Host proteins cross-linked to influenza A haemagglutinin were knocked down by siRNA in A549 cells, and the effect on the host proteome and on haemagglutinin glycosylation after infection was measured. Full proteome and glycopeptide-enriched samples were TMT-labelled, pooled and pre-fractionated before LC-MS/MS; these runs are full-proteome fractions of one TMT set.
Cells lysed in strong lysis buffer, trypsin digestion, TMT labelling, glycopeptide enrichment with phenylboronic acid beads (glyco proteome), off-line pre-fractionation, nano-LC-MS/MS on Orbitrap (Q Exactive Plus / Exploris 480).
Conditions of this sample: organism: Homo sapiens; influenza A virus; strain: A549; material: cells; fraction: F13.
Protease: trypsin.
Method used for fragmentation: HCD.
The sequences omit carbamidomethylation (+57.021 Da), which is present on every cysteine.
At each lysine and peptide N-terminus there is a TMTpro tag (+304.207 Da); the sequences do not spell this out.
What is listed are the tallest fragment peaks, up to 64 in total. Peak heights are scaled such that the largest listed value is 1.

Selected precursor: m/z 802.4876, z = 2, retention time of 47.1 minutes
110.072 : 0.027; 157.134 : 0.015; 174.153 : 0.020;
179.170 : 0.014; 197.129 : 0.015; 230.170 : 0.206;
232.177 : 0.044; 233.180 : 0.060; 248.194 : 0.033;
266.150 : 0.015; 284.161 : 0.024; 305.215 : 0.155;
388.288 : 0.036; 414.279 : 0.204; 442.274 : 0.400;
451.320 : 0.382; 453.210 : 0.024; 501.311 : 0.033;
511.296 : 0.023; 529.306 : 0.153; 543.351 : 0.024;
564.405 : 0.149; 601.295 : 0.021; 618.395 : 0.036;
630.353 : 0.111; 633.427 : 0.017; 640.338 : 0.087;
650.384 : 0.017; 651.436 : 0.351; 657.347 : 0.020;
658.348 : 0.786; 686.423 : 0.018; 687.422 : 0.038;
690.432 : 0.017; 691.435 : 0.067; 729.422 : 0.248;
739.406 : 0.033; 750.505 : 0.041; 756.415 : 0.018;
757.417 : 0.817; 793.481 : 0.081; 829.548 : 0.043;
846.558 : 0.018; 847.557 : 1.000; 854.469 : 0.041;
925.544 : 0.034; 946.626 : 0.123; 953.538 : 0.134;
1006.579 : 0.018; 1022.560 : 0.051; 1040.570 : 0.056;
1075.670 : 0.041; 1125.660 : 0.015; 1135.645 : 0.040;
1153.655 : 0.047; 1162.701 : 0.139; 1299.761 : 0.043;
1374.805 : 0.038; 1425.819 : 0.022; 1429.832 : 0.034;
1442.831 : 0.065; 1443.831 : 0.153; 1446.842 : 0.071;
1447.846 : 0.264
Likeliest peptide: HSEVPVSLK
Certainty: near certain
Precursor error: +1.0 ppm; Matched intensity: 80%; Bond coverage: 8 of 8; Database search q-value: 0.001; Source protein: Spectrin beta chain, non-erythrocytic 1 (SPTBN1, Q01082); Position in protein: 2250-2258; Organism: Homo sapiens; Neutral mass: 1602.961 Da; Specificity: one end was not made by the enzyme; Order not fixed by the main ion series: none
Ion assignments:
110.072 : 0.027 "imm. H"; 157.134 : 0.015 "?"; 174.153 : 0.020 "?";
179.170 : 0.014 "?"; 197.129 : 0.015 "int. VP"; 230.170 : 0.206 "?";
232.177 : 0.044 "?"; 233.180 : 0.060 "?"; 248.194 : 0.033 "?";
266.150 : 0.015 "int. PVS-H2O"; 284.161 : 0.024 "int. PVS"; 305.215 : 0.155 "whole tag";
388.288 : 0.036 "?"; 414.279 : 0.204 "a1"; 442.274 : 0.400 "b1";
451.320 : 0.382 "y1"; 453.210 : 0.024 "?"; 501.311 : 0.033 "a2";
511.296 : 0.023 "b2-H2O"; 529.306 : 0.153 "b2"; 543.351 : 0.024 "?";
564.405 : 0.149 "y2"; 601.295 : 0.021 "?"; 618.395 : 0.036 "?";
630.353 : 0.111 "a3"; 633.427 : 0.017 "y3-H2O"; 640.338 : 0.087 "b3-H2O";
650.384 : 0.017 "?"; 651.436 : 0.351 "y3"; 657.347 : 0.020 "?";
658.348 : 0.786 "b3"; 686.423 : 0.018 "?"; 687.422 : 0.038 "?";
690.432 : 0.017 "?"; 691.435 : 0.067 "?"; 729.422 : 0.248 "a4";
739.406 : 0.033 "b4-H2O"; 750.505 : 0.041 "y4"; 756.415 : 0.018 "?";
757.417 : 0.817 "b4"; 793.481 : 0.081 "prec-H2O²⁺"; 829.548 : 0.043 "y5-H2O";
846.558 : 0.018 "?"; 847.557 : 1.000 "y5"; 854.469 : 0.041 "b5";
925.544 : 0.034 "a6"; 946.626 : 0.123 "y6"; 953.538 : 0.134 "b6";
1006.579 : 0.018 "?"; 1022.560 : 0.051 "b7-H2O"; 1040.570 : 0.056 "b7";
1075.670 : 0.041 "y7"; 1125.660 : 0.015 "a8"; 1135.645 : 0.040 "b8-H2O";
1153.655 : 0.047 "b8"; 1162.701 : 0.139 "y8"; 1299.761 : 0.043 "?";
1374.805 : 0.038 "?"; 1425.819 : 0.022 "?"; 1429.832 : 0.034 "?";
1442.831 : 0.065 "?"; 1443.831 : 0.153 "?"; 1446.842 : 0.071 "?";
1447.846 : 0.264 "?"